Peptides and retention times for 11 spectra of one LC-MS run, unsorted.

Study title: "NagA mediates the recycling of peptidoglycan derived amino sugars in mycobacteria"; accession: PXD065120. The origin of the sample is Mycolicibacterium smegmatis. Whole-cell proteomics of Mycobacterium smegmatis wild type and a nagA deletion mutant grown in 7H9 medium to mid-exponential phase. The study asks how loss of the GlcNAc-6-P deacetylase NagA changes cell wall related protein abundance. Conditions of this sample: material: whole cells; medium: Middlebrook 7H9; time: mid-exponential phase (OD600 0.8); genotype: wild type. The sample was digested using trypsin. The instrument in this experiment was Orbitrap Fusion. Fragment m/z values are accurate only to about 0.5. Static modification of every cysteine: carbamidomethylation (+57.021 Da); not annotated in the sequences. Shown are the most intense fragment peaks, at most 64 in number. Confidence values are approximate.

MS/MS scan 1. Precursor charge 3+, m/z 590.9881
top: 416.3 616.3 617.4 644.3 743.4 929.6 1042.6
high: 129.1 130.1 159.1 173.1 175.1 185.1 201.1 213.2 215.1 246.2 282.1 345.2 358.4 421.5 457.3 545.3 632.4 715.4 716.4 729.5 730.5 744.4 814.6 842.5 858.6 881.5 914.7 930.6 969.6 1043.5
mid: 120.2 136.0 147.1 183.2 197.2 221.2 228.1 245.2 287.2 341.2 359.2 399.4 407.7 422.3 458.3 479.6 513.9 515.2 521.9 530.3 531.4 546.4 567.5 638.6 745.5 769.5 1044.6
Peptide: FRPENVVAELAEAGLR, probability 0.99
Ions assigned: Imm-F = 120.2; y3^2+ = 173.1; y1 = 175.1; b3^2+ = 201.1; b2-NH3 = 287.2; y3 = 345.2; y4 = 416.3; b8^2+ = 457.3; b9^2+ = 521.9; b4 = 530.3; y5 = 545.3; y5 M+1 = 546.4; y6 = 616.3; y6 M+1 = 617.4; b5 = 644.3; y7 = 729.5; b6 = 743.4; b6 M+1 = 744.4; b7 = 842.5; y8 = 858.6; y9 = 929.6; y9 M+1 = 930.6; b9 = 1042.6; b9 M+1 = 1043.5
RT (min): 89.8

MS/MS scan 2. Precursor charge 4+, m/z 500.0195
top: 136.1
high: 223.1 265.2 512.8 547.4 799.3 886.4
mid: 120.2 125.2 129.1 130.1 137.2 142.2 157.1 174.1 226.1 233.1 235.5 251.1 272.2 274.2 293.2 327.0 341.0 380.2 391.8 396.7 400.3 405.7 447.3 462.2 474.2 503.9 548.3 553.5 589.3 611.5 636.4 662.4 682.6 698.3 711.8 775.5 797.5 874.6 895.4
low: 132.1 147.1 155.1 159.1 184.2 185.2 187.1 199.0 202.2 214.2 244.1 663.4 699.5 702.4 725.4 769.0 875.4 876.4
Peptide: LTGRDHNETVVLDFPKR, probability 0.99
Ions assigned: Imm-F = 120.2; y1-H2O = 157.1; a2 = 187.1; a3 = 244.1; b3 = 272.2; y4^2+ = 274.2; b6^2+ = 341.0; y3 = 400.3; b8^2+ = 462.2; b9-H2O^2+ = 503.9; b9^2+ = 512.8; y4 = 547.4; y4 M+1 = 548.3; b10-H2O^2+ = 553.5; y5 = 662.4; y5 M+1 = 663.4; y6 = 775.5; b14^2+ = 799.3; y7 = 874.6; y7 M+1 = 875.4
RT (min): 34.7

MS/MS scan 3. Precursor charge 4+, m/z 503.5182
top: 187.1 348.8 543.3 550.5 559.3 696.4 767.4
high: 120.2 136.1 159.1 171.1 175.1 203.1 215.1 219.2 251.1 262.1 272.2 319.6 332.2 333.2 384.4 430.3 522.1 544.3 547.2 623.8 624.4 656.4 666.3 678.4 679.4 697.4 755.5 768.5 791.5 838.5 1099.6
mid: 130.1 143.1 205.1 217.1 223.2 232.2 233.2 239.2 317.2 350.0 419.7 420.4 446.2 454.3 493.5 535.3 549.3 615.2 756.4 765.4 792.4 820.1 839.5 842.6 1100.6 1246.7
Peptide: LGATHSVVFGGFAAHELAAR, probability 0.99
Ions assigned: Imm-F = 120.2; a2 = 143.1; y3^2+ = 159.1; b2 = 171.1; y1 = 175.1; y3 = 317.2; y7^2+ = 384.4; y4 = 430.3; y9^2+ = 493.5; y10^2+ = 522.1; b6-H2O = 549.3; y11^2+ = 550.5; y5 = 559.3; y12^2+ = 623.8; b7 = 666.3; y6-H2O = 678.4; y6 = 696.4; y6 M+1 = 697.4; b8 = 765.4; y7 = 767.4; y7 M+1 = 768.5; b16^2+ = 791.5; y8 = 838.5; y8 M+1 = 839.5; y11 = 1099.6; y11 M+1 = 1100.6; y12 = 1246.7
RT (min): 53.8

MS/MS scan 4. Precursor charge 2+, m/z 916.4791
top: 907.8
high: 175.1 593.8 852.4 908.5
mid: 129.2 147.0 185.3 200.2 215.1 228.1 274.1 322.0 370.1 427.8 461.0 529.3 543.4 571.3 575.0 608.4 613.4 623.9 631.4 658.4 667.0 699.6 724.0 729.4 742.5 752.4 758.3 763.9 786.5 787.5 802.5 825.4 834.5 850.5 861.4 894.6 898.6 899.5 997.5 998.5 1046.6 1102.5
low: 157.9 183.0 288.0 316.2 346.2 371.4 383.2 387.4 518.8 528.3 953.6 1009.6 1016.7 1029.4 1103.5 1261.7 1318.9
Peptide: QVTTTDRDESQALVLR, probability 0.99
Ions assigned: y1 = 175.1; a2 = 200.2; b2 = 228.1; y2 = 288.0; y3 = 387.4; y5 = 571.3; y10^2+ = 593.8; b11^2+ = 631.4; b12^2+ = 667.0; y6 = 699.6; y13^2+ = 752.4; y7 = 786.5; b7 = 802.5; y15^2+ = 852.4; y8-NH3 = 898.6; b8-H2O = 899.5; precursor-H2O^2+ = 907.8; precursor-NH3^2+ = 908.5; b9-NH3 = 1029.4; b9 = 1046.6; b11 = 1261.7
RT (min): 36.4

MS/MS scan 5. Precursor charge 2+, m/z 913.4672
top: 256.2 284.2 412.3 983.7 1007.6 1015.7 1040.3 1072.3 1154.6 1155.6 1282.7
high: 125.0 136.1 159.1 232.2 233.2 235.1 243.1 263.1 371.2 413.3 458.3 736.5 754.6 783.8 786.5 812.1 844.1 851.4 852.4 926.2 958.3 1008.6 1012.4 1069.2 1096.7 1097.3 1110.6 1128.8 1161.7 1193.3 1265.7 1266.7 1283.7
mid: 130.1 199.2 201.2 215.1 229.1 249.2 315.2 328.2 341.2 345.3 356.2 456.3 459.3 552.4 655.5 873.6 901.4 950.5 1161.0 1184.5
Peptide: FLPWQFGVDYDLIGR, probability 0.99
Ions assigned: Imm-Y = 136.1; Imm-W = 159.1; y2-NH3 = 215.1; y2 = 232.2; a2 = 233.2; b2-H2O = 243.1; y3-NH3 = 328.2; b3-NH3 = 341.2; y3 = 345.3; y4 = 458.3; b5-NH3 = 655.5; y6 = 736.5; y7 = 851.4; y7 M+1 = 852.4; y8 = 950.5; y9 = 1007.6; y9 M+1 = 1008.6; y10 = 1154.6; y11-NH3 = 1265.7; y11-NH3 M+1 = 1266.7; y11 = 1282.7; y11 M+1 = 1283.7
RT (min): 106.9

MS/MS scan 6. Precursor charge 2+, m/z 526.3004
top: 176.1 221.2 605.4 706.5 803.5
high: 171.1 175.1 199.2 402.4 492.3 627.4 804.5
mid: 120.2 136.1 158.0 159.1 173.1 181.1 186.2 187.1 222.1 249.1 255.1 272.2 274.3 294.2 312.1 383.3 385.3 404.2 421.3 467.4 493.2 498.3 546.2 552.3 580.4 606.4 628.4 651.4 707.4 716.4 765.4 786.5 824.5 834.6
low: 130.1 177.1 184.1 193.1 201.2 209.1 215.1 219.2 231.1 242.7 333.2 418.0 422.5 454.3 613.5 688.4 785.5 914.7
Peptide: FTPTLAFVR, probability 0.99
Ions assigned: y1 = 175.1; a2 = 221.2; b2-H2O = 231.1; b2 = 249.1; y2 = 274.3; y7^2+ = 402.4; y3-NH3 = 404.2; y3 = 421.3; y3 M+1 = 422.5; y4 = 492.3; y4 M+1 = 493.2; y5 = 605.4; y5 M+1 = 606.4; b6-H2O = 613.5; y6-H2O = 688.4; y6 = 706.5; y6 M+1 = 707.4; y7-H2O = 785.5; y7-NH3 = 786.5; y7 = 803.5; y7 M+1 = 804.5
RT (min): 70.1

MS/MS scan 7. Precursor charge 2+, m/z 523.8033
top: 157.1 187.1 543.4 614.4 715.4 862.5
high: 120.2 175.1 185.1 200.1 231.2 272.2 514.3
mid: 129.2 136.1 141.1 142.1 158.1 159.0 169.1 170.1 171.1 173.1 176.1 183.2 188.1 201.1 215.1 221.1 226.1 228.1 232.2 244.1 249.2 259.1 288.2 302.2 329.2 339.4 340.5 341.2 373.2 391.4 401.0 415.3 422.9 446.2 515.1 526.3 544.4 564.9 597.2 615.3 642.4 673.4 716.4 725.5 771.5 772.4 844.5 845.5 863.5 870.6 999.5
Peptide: ALFTAPTAVR, probability 0.99
Ions assigned: Imm-F = 120.2; a2 = 157.1; y1 = 175.1; b2 = 185.1; y5^2+ = 272.2; b4-H2O = 415.3; y4 = 446.2; precursor-H2O^2+ = 514.3; y5-NH3 = 526.3; y5 = 543.4; y5 M+1 = 544.4; y6 = 614.4; y6 M+1 = 615.3; y7 = 715.4; y7 M+1 = 716.4; y8-H2O or a9 = 844.5; y8 = 862.5; y8 M+1 = 863.5
RT (min): 51.0

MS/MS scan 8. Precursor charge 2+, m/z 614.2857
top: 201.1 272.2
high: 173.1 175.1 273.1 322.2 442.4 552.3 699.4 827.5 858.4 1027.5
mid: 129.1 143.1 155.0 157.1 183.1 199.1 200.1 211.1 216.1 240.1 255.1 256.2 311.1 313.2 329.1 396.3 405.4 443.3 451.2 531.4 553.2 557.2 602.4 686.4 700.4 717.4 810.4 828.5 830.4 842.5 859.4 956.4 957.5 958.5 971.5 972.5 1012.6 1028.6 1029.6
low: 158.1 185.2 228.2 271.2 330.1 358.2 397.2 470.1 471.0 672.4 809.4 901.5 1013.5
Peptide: AEAEQFTEFR, probability 0.99
Ions assigned: y1-H2O = 157.1; a2 = 173.1; y1 = 175.1; b2-H2O = 183.1; b2 = 201.1; b3-NH3 = 255.1; b3 = 272.2; y2 = 322.2; y6-H2O^2+ = 405.4; y3 = 451.2; y4 = 552.3; y4 M+1 = 553.2; y5 = 699.4; y5 M+1 = 700.4; y6-H2O = 809.4; y6-NH3 = 810.4; y6 = 827.5; y6 M+1 = 828.5; y7 = 956.4; y7 M+1 = 957.5; y8 = 1027.5; y8 M+1 = 1028.6
RT (min): 45.4

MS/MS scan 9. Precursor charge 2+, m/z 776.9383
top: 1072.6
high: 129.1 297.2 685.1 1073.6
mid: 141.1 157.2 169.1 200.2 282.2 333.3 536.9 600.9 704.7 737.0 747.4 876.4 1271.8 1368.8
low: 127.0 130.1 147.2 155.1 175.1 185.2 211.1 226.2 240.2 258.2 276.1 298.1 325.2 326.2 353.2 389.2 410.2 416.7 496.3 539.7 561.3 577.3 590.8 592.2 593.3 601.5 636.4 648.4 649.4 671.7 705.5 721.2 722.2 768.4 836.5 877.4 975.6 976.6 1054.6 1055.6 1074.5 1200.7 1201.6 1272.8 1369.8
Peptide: ALPAKPVEVSVEGTR, probability 0.99
Ions assigned: a2 or y1-H2O = 157.2; y1 = 175.1; b2 = 185.2; b3 = 282.2; a4 = 325.2; y3 = 333.3; b4 = 353.2; y10^2+ = 536.9; y11^2+ = 600.9; y12^2+ = 636.4; y6 = 648.4; y13^2+ = 685.1; y7 = 747.4; y8 = 876.4; y8 M+1 = 877.4; y10-H2O = 1054.6; y10 = 1072.6; y11 = 1200.7; y11 M+1 = 1201.6; y12 = 1271.8; y12 M+1 = 1272.8; y13 = 1368.8; y13 M+1 = 1369.8
RT (min): 35.4

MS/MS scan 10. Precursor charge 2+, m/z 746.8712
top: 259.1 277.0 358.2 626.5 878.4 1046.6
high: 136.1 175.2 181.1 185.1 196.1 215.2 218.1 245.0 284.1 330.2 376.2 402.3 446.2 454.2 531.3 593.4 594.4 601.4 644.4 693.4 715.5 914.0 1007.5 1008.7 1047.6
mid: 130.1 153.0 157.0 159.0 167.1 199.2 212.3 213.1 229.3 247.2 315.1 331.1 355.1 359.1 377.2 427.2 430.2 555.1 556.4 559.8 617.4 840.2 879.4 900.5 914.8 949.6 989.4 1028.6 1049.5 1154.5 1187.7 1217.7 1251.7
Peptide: EM(ox)VAPADAVFLDAK, probability 0.99
Ions assigned: y1-NH3 = 130.1; y2 = 218.1; b2-H2O = 259.1; b2 = 277.0; b3-H2O = 358.2; b3-H2O M+1 = 359.1; b3 = 376.2; y4 = 446.2; y5 = 593.4; y8 = 878.4; y8 M+1 = 879.4; b9 = 900.5; y9 = 949.6; y10-H2O = 1028.6; y10 = 1046.6; y10 M+1 = 1047.6
RT (min): 68.1

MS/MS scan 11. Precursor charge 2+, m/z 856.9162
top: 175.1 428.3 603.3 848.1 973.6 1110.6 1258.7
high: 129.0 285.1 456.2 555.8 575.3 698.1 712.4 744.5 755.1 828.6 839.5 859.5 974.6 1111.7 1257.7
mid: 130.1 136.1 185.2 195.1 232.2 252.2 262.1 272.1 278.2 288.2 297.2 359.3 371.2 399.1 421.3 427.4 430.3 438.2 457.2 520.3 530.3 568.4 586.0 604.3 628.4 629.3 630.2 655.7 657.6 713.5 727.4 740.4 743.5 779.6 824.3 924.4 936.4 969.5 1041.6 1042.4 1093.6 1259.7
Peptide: GFGGHFHNDNSIAAIR, probability 0.99
Ions assigned: y1 = 175.1; b3 = 262.1; y2 = 288.2; y3 = 359.3; y4 = 430.3; b5-H2O = 438.2; b5 = 456.2; b5 M+1 = 457.2; y10^2+ = 555.8; a6 = 575.3; b6 = 603.3; b6 M+1 = 604.3; y12^2+ = 698.1; a7 = 712.4; y7-NH3 = 727.4; b7 = 740.4; y7 = 744.5; y14^2+ = 755.1; y15^2+ = 828.6; precursor-H2O^2+ = 848.1; y8 = 859.5; b9 = 969.5; y9 = 973.6; y9 M+1 = 974.6; y10-NH3 = 1093.6; y10 = 1110.6; y10 M+1 = 1111.7; y11 = 1257.7
RT (min): 35.5